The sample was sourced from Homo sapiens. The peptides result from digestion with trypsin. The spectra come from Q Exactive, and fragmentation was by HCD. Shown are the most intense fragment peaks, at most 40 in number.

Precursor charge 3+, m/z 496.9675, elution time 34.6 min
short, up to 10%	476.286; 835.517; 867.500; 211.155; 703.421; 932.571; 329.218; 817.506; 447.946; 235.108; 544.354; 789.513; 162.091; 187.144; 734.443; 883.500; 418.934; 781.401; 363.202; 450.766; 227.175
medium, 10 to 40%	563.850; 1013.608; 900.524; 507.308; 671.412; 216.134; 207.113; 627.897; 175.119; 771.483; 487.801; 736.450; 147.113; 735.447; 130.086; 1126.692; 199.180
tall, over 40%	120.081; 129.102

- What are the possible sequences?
  FSKILENLRLQK
Reliability: 99%

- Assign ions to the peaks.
  - imm. F, 120.081
- y(1)-18, 129.102
- y(1)-17, 130.086
- y(1), 147.113
- int(IL-28), 199.180
- a(2), 207.113
- int(SK), 216.134
- int(IL), 227.175
- b(2), 235.108
- int(SKI), 329.218
- b(3), 363.202
- y(10)^3, 418.934
- y(11)^3, 447.946
- y(7)^2, 450.766
- b(4), 476.286
- y(8)^2, 507.308
- y(4), 544.354
- y(9)^2, 563.850
- y(10)^2, 627.897
- y(11)^2, 671.412
- y(6), 771.483
- y(7)-17, 883.500
- y(7), 900.524
- y(8), 1013.608
- y(9), 1126.692